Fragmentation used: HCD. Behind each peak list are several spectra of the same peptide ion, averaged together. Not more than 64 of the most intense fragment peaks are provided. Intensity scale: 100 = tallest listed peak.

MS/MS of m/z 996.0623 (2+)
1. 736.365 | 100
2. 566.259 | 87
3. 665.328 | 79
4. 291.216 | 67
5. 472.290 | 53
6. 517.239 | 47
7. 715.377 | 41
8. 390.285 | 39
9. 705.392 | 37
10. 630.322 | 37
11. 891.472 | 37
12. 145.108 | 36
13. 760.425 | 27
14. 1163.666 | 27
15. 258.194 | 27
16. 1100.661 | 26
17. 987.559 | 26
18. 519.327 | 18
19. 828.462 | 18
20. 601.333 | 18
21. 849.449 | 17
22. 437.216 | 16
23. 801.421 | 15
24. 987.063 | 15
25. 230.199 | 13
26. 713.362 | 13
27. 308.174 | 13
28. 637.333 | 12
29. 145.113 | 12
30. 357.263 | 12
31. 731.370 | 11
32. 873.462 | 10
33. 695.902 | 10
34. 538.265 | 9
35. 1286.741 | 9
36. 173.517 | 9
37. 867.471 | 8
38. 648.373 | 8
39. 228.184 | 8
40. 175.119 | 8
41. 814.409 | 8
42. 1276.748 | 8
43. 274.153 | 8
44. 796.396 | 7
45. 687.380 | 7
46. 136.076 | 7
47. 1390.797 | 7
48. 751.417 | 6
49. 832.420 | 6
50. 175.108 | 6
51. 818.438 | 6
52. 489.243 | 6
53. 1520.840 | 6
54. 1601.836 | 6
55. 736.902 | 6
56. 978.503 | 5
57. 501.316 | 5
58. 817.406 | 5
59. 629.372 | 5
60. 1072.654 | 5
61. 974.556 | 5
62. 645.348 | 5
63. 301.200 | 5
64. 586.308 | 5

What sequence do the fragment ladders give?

From precursor m/z 996.0623 and charge 2+, the neutral mass comes to 1990.110 Da.

y series, C-terminal residue first, counted from water plus a proton (19.018):
y1 291.216: +272.198 = K(+144.10)
y2 390.285: +99.069 = V
y3 519.327: +129.042 = E
y4 648.373: +129.046 = E
y5 705.392: +57.019 = G
y6 891.472: +186.080 = W
y7 1163.666: +272.194 = K(+144.10)
y8 1276.748: +113.082 = L/I
y9 1390.797: +114.049 = N
From the final y ion to the full peptide (MH+): 600.32 = a stretch that the mass alone does not identify

b ladder, read from the N-terminal end, beginning with a proton (1.007):
b1 258.194: +257.187 = L/I with the terminal +144.10
b2 357.263: +99.069 = V
b3 472.290: +115.027 = D
b4 601.333: +129.043 = E
b5 715.377: +114.044 = N
b6 828.462: +113.085 = L/I
b7 1100.661: +272.199 = K(+144.10)
b8 1286.741: +186.080 = W
b 1601.836: +315.095 = a stretch that the mass alone does not identify
MH+ minus water minus the last b ion: 371.27 = a gap that may be K(+144.10) + V (this step gives no order)

[iTRAQ4plex]-IVDENIK[iTRAQ4plex]WGEEVK[iTRAQ4plex] matches; calculated mass 1990.110 Da. Telling L from I takes more than these masses.

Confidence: 99%
Fragment matches: 291.216 = y1, 472.290 = b3, 715.377 = b5, 390.285 = y2, 705.392 = y5, 891.472 = y6, 145.108 = intact tag, 760.425 = y10++, 1163.666 = y7, 258.194 = b1, 1100.661 = b7, 987.559 = precursor-NH3++, 519.327 = y3, 828.462 = b6, 601.333 = b4, 801.421 = b11++, 987.063 = precursor-H2O++, 230.199 = a1, 357.263 = b2, 873.462 = y6-H2O, 695.902 = y9++, 1286.741 = b8, 867.471 = y12++, 648.373 = y4, 1276.748 = y8, 687.380 = y5-H2O, 1390.797 = y9, 751.417 = y10-H2O++, 1601.836 = b11, 736.902 = b10++, 501.316 = y3-H2O, 629.372 = int. ENIK[iTRAQ4plex], 1072.654 = a7, 645.348 = int. K[iTRAQ4plex]WGE